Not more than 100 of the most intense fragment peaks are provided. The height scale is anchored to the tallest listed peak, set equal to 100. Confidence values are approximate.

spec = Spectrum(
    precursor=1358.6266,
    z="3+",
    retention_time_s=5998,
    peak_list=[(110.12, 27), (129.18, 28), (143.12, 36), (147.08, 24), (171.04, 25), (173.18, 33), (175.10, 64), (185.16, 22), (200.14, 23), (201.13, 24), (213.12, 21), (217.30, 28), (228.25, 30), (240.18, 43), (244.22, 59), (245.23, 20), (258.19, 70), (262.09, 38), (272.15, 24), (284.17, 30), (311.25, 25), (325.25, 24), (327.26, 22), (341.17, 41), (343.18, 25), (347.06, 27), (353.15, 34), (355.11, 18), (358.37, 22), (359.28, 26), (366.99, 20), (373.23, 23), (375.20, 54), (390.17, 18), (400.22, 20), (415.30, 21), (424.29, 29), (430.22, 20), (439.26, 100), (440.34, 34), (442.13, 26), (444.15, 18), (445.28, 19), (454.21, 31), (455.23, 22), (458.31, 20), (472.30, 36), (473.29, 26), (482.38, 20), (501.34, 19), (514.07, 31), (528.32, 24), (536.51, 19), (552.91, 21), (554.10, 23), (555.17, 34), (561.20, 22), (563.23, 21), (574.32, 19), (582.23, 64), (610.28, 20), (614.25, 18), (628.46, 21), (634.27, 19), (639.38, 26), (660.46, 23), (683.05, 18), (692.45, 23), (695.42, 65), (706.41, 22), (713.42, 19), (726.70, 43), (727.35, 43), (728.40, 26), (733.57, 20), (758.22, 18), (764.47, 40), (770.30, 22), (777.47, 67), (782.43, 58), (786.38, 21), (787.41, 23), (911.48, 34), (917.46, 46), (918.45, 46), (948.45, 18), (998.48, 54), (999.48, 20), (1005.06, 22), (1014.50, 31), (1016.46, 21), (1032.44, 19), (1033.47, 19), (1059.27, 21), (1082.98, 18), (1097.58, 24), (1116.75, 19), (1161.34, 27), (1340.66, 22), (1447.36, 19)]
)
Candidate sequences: {"GISITTSVM(ox)QFPYHDC(cam)LVNLLDTPGHEDFSEDTYR": 0.90}
Molecular formula: C178H265N45O61S2
Precursor error: +3.0 ppm
Bond coverage: 12 of 34
Order not fixed by the main ion series: G1-I2, I4-T5, T6-S7, V8-F11, P12-V18, N19-D22, T23-E27, S30-D32, T33-Y34
Assignments:
m/z 110.12: imm(H)
m/z 143.12: a2
m/z 171.04: b2
m/z 175.10: y1
m/z 240.18: b3-H2O
m/z 258.19: b3
m/z 439.26: y3
m/z 440.34: y3 13C
m/z 472.30: b5
m/z 660.46: b7
m/z 770.30: y6
m/z 777.47: y13++
m/z 917.46: y7
m/z 1005.06: y17++
m/z 1032.44: y8
m/z 1447.36: y24++

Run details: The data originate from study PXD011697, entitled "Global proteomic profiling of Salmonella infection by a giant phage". The biological source of the sample is Salmonella phage SPN3US. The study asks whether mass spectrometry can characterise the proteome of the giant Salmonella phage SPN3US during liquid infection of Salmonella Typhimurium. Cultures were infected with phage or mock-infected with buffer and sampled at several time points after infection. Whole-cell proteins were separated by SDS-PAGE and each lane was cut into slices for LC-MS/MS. Recorded for this sample: material: cells; medium: M9CA medium with glucose. Digestion enzyme: trypsin. Instrument for these spectra: Orbitrap Fusion Lumos. Fragment masses are of low resolution, good to about 0.5 m/z.